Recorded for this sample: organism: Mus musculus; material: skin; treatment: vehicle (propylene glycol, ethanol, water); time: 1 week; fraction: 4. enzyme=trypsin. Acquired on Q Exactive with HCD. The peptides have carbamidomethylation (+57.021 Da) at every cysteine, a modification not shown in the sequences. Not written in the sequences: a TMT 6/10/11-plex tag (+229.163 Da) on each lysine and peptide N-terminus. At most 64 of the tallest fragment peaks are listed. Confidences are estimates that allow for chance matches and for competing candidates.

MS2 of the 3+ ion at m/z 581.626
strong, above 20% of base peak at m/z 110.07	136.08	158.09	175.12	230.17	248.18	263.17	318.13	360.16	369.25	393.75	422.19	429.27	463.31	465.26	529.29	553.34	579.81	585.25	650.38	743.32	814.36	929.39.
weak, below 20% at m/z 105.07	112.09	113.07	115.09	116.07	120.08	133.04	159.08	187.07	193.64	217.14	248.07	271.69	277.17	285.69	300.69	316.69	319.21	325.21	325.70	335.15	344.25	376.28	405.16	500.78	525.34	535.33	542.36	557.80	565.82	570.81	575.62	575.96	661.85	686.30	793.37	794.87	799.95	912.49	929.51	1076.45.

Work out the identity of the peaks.
mz,ion
175.12,y1 +R
335.15,y2 +C
422.19,y3 +S
585.25,y4 +Y
686.30,y5 +T
743.32,y6 +G
814.36,y7 +A
929.39,y8 +D
1076.45,y9 +F
193.64,b1^2 +R
285.69,b3^2 +PS
929.51,b6 +PFD
465.26,b6^2
500.78,b7^2 +A
529.29,b8^2 +G
579.81,b9^2 +T
158.09,y1-NH3
318.13,y2-NH3
405.16,y3-NH3
553.34,b3-NH3
277.17,b3-NH3^2
325.21,b4-H2O^2
325.70,b4-NH3^2
912.49,b6-NH3
570.81,b9-H2O^2
575.62,p-H2O^3
575.96,p-NH3^3
159.08,internal GT
187.07,internal DA
248.07,internal SC
360.16,internal PFD
112.09,R-NH3 immonium
120.08,F immonium
133.04,C(cam) immonium
136.08,Y immonium
230.17,whole tag

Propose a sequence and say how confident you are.
RPSPFDAGTYSCR - 0.99

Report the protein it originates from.
Myosin-binding protein C, fast-type (Mybpc2, Q5XKE0, Mus musculus), residues 1104 to 1116.